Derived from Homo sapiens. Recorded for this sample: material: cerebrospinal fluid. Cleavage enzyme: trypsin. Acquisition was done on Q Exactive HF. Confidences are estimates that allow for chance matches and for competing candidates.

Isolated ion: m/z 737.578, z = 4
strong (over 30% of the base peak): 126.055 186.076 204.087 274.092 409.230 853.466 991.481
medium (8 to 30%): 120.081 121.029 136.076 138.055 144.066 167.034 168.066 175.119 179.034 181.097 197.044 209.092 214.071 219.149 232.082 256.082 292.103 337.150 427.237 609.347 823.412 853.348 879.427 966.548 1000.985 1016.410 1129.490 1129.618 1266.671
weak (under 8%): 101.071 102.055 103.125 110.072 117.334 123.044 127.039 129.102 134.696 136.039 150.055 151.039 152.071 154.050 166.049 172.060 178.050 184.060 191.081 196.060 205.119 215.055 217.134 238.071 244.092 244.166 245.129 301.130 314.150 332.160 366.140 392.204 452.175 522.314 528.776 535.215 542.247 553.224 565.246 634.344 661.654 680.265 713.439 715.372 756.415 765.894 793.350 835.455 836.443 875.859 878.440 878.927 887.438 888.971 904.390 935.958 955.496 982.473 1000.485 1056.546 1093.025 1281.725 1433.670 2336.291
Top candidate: EPQDTYHYLPFSLPHR with O-linked sugar of composition HexNAc1Hex1NeuAc2 (+947.323 Da) (unlocalised)
Match confidence: 90%
Ion assignments:
Q immonium 101.071
a1 102.055
H immonium 110.072
F immonium 120.081
Y immonium 136.076
ox HexNAc fragment 138.055
ox HexNAc fragment 144.066
ox HexNAc-2H2O 168.066
y1 175.119
ox HexNAc-H2O 186.076
ox HexNAc 204.087
y3++ 205.119
b2-H2O 209.092
int PF-CO 217.134
int QD 244.092
int PF 245.129
ox NeuAc-H2O 274.092
ox NeuAc 292.103
int YH 301.130
int PFS-H2O 314.150
int PFS 332.160
b3-H2O 337.150
ox HexHexNAc 366.140
y3-NH3 392.204
y3 409.230
y7++ 427.237
b4-H2O 452.175
y4 522.314
b5-H2O 553.224
b9-H2O++ 565.246
y5 609.347
y11++ 715.372
y6 756.415
y12++ 765.894
y13++ 823.412
y7-H2O 835.455
y7-NH3 836.443
b7-H2O 853.348
y7 853.466
y14-H2O++ 878.440
y14-NH3++ 878.927
y14-NH3++ M+1 879.427
y14++ 887.438
y15++ 935.958
y8 966.548
Y0++ 1000.485
Y0++ M+1 1000.985
b8-H2O 1016.410
b9-H2O 1129.490
y9 1129.618
y10 1266.671